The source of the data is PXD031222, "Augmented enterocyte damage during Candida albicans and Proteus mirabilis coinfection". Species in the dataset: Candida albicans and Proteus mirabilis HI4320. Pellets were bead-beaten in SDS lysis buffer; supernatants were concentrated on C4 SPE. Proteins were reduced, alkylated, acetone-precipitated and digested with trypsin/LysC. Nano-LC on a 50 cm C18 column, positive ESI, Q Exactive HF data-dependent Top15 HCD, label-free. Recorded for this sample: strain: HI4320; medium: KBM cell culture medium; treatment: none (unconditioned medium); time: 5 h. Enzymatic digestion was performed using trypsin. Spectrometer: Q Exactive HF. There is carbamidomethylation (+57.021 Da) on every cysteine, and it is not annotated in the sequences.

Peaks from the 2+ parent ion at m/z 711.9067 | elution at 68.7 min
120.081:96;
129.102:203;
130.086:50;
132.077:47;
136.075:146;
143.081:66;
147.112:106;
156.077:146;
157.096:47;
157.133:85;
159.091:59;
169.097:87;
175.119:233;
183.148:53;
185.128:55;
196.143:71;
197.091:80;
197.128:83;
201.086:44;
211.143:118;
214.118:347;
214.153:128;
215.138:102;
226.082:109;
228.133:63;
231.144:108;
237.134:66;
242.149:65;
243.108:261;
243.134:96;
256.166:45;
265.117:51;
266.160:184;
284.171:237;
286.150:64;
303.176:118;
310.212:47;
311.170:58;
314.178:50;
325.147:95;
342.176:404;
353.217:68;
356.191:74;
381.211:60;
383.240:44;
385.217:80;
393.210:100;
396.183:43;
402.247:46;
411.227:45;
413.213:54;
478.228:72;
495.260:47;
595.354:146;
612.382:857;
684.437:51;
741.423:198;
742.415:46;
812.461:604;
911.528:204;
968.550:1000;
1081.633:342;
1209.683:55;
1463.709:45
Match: VNQLGVAEPLVQR
ID confidence: 0.99
Modifications: none
Molecular formula: C62H107N19O19
Monoisotopic mass: 1421.7991 Da
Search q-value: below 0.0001
Source protein: Protein translocase subunit SecD (secD, B4EU15)
Organism: Proteus mirabilis
Measured neutral mass: 1421.799 Da
Labelled peaks:
129.10 → int(GV-CO)
157.10 → int(GV)
175.12 → y1
183.15 → int(PL-CO)
197.09 → b2-NH3
201.09 → int(AE)
211.14 → int(PL)
214.12 → b2
214.15 → int(QL-CO)
228.13 → int(VQ)
242.15 → int(QL)
243.11 → int(NQ)
286.15 → y2-NH3
303.18 → y2
310.21 → int(PLV)
314.18 → a3
325.15 → b3-NH3
342.18 → b3
356.19 → int(NQL)
385.22 → y3-NH3
402.25 → y3
413.21 → int(NQLG)
495.26 → b5-NH3
595.35 → y5-NH3
612.38 → y5
741.42 → y6
812.46 → y7
911.53 → y8
968.55 → y9
1081.63 → y10
1209.68 → y11